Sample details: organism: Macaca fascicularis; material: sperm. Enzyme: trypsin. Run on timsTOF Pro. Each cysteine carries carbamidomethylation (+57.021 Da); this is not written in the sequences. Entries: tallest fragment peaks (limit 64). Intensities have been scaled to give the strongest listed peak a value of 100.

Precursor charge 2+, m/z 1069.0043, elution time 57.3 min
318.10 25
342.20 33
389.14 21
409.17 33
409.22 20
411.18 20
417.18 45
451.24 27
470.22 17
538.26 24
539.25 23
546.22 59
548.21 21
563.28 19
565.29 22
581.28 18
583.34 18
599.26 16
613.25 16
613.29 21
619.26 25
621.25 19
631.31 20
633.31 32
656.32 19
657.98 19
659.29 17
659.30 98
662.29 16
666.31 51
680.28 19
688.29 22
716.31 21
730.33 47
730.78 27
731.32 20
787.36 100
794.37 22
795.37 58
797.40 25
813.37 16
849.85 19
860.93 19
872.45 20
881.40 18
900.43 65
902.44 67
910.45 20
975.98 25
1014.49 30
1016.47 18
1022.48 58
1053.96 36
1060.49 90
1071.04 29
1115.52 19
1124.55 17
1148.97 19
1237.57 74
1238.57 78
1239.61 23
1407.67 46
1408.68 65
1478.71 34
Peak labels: y3 +YAR = 409.22 | y4 +E = 538.26 | y5 +Q = 666.31 | y6 +Q = 794.37 | y8 +DL = 1022.48 | y10 +NT = 1237.57 | y12 +GL = 1407.67 | y13 +A = 1478.71 | y15^2+ +EI = 860.93 | y16^2+ +V = 910.45 | y17^2+ +M = 975.98 | b3 +ADM = 318.10 | b4 +V = 417.18 | b5 +E = 546.22 | b6 +I = 659.30 | b7 +A = 730.33 | b8 +G = 787.36 | b9 +L = 900.43 | b10 +N = 1014.49 | b11 +T = 1115.52 | a6 = 631.31 | precursor-NH3^2+ = 1060.49 | int. VEI = 342.20 | y10 M+1 = 1238.57 | y12 M+1 = 1408.68
Leading candidate: ADMVEIAGLNTDLQQEYAR - 0.99
Modifications: none | Share of listed intensity explained: 56% | Bond coverage: 14 of 18 | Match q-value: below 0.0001 | Neutral mass: 2135.994 Da